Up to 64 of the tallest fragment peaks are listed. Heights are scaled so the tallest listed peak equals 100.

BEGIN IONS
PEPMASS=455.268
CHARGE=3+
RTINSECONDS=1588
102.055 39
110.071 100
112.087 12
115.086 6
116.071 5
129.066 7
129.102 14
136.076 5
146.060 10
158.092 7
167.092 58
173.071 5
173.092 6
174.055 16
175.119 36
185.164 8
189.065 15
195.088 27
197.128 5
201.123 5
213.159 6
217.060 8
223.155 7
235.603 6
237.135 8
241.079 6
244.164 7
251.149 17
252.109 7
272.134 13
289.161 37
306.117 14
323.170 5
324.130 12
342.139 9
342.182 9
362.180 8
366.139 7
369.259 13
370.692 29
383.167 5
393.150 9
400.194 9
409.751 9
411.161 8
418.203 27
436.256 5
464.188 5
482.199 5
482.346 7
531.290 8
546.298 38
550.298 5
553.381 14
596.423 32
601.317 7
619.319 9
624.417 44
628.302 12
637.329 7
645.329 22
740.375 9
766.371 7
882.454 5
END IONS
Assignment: RVLIAAH(+57.02)GNSLR
Chance of being right: 35%
Other candidates: RVIIAAH(+57.02)GNSLR - 35%; anything else - 30%
I/L variants: identical fragment masses.
Precursor neutral mass: 1362.782 Da
Fragment assignments for the first candidate: imm H at 110.071, imm R-NH3 at 112.087, y1-NH3 at 158.092, y1 at 175.119, y6-NH3^2 at 362.180, b3 at 369.259, y6^2 at 370.692, b7^2 at 409.751, b4 at 482.346, y5 at 546.298, b5 at 553.381, a6 at 596.423, b6 at 624.417, y6 at 740.375, y8 at 882.454

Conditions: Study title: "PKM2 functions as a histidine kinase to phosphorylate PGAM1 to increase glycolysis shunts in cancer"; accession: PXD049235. The sample was obtained from Homo sapiens. Proteolysis was carried out with trypsin. Run on Q Exactive HF, fragmented with HCD.